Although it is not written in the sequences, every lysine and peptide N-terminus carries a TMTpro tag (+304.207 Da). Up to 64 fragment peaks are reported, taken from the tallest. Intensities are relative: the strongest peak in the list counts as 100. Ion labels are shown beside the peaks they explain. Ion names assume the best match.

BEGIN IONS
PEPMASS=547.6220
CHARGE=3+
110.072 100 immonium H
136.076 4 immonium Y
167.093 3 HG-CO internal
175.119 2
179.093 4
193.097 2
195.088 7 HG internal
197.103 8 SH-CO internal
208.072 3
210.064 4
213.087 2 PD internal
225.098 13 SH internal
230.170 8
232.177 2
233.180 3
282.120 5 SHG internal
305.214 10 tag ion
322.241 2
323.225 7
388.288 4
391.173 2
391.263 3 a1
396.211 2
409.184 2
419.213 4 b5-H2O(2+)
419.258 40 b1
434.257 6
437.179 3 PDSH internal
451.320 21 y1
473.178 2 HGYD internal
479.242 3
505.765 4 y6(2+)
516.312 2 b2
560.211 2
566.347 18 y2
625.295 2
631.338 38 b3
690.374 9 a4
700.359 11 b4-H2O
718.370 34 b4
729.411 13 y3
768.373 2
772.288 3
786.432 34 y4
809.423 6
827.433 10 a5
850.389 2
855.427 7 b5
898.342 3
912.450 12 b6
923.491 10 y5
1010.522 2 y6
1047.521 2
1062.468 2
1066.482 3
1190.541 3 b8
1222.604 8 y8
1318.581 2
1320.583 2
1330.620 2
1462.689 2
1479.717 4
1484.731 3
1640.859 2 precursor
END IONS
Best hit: NPDSHGYDK [0.99]
Modifications: only the fixed ones | Chemical formula: C59[13C]14H111N15[15N]4O23 | Calculated monoisotopic mass: 1639.8451 Da | Error: -0.6 ppm | Matched intensity: 82% | Bond coverage: 8 of 8 | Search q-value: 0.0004 | From protein: NADH dehydrogenase [ubiquinone] 1 beta subcomplex subunit 11, mitochondrial (NDUFB11, Q9NX14) | Species: Homo sapiens | Measured neutral mass: 1639.844 Da | Residues the ladder does not order: none

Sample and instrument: The sample originates from Homo sapiens. Proteolysis was carried out with trypsin. Instrument = Q Exactive HF-X. Multiply charged fragments may be listed at their singly charged m/z, since the data were charge-deconvoluted.